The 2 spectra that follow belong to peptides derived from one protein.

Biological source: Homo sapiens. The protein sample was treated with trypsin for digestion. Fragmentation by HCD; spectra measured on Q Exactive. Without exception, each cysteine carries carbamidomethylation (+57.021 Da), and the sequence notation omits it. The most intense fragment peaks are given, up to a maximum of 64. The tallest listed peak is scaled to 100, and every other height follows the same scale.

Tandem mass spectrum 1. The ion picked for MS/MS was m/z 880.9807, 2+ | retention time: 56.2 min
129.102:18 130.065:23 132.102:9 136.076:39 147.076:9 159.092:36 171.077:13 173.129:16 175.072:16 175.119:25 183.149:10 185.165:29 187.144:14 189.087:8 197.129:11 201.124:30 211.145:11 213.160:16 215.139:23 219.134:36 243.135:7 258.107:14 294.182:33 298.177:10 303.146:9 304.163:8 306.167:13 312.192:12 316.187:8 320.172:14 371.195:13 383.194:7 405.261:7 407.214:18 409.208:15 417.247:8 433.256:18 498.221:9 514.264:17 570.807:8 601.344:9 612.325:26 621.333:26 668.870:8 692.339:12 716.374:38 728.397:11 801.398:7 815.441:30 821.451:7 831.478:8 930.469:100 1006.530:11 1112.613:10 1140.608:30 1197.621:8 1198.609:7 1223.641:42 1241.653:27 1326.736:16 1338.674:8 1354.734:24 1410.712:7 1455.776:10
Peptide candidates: {"YRIPADVDPLTITSSL": "high"}
Fragment ions: 132.102 (y1), 219.134 (y2), 306.167 (y3), 407.214 (y4), 831.478 (y8), 320.172 (b2), 433.256 (b3), 601.344 (b5), 716.374 (b6), 815.441 (b7), 930.469 (b8), 514.264 (b9^2+), 1140.608 (b10), 570.807 (b10^2+), 1241.653 (b11), 621.333 (b11^2+), 1354.734 (b12), 1455.776 (b13), 728.397 (b13^2+), 201.124 (y2-18), 303.146 (b2-17), 1223.641 (b11-18), 612.325 (b11-18^2+), 668.870 (b12-18^2+), 405.261 (a3), 1112.613 (a10), 1326.736 (a12), 147.076 (SS-28 internal), 171.077 (TS-18 internal), 175.072 (SS internal), 183.149 (IP-28 internal), 187.144 (LT-28 internal), 189.087 (TS internal), 197.129 (LT-18 internal), 211.145 (IP internal), 215.139 (LT internal), 294.182 (PLT-18 internal), 298.177 (TIT-18 internal), 312.192 (PLT internal), 316.187 (TIT internal), 383.194 (PADV internal), 498.221 (PADVD internal), 136.076 (immonium Y)

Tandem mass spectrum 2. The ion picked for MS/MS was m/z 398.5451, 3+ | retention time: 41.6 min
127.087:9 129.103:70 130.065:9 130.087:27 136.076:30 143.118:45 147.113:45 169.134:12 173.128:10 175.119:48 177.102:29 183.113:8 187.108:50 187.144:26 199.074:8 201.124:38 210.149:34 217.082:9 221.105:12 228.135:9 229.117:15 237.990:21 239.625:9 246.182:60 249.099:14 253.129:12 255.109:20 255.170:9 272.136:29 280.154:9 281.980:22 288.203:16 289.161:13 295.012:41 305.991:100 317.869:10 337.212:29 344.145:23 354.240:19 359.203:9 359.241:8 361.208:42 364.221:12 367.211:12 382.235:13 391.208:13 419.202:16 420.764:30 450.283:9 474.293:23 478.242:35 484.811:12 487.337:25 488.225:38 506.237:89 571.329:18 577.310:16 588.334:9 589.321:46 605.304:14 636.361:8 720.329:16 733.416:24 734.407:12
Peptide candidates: {"DRFSVN(deam)LDVK": "high"}
Fragment ions: 147.113 (y1), 246.182 (y2), 361.208 (y3), 474.293 (y4), 589.321 (y5), 272.136 (b2), 419.202 (b3), 506.237 (b4), 605.304 (b5), 720.329 (b6), 129.103 (y1-18), 130.087 (y1-17), 255.109 (b2-17), 488.225 (b4-18), 391.208 (a3), 478.242 (a4), 577.310 (a5), 344.145 (N(deam)LD internal)

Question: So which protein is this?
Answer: Alpha-crystallin B chain (CRYAB, P02511).

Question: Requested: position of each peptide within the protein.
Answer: DRFSVNLDVK (73-82), YRIPADVDPLTITSSL (122-137).

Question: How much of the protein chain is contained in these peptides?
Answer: The covered part amounts to 26 of 175 residues (15%).